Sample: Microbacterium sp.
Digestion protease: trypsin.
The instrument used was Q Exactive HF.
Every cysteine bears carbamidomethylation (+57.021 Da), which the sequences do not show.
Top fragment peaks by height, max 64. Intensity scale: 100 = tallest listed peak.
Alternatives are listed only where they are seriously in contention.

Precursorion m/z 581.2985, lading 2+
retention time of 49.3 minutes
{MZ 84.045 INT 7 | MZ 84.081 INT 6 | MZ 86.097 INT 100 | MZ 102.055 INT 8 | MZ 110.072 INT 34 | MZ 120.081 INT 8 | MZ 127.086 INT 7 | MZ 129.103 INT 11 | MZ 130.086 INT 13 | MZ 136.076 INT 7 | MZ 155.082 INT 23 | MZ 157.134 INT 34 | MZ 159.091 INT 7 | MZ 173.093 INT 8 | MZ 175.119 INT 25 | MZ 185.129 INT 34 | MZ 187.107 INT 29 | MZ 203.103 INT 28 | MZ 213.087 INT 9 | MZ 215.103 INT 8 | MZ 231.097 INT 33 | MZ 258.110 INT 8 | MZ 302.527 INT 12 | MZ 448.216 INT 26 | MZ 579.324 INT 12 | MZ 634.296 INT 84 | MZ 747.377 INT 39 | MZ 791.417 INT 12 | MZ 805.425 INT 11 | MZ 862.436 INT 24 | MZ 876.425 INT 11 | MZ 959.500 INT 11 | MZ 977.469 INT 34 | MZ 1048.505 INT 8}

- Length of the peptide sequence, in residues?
  It has 10 residues.

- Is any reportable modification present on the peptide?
  None to report.

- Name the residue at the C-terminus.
  Arginine, written R.

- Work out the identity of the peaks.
  84.045	immonium E-H2O
86.097	immonium L/I
102.055	immonium E
155.082	AT-H2O internal
157.134	a2
159.091	immonium W
173.093	AT internal
175.119	y1
185.129	b2
203.103	TE-CO internal
213.087	TE-H2O internal
231.097	TE internal
448.216	y4
634.296	y5
747.377	y6
876.425	y7
977.469	y8
1048.505	y9

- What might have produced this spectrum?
  LATEIWGSER (almost certain, 99%)

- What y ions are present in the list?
  y1, y4, y5, y6, y7, y8 and y9.

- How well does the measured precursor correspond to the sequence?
  With a calculated m/z of 581.2986, the error comes to -0.1 ppm.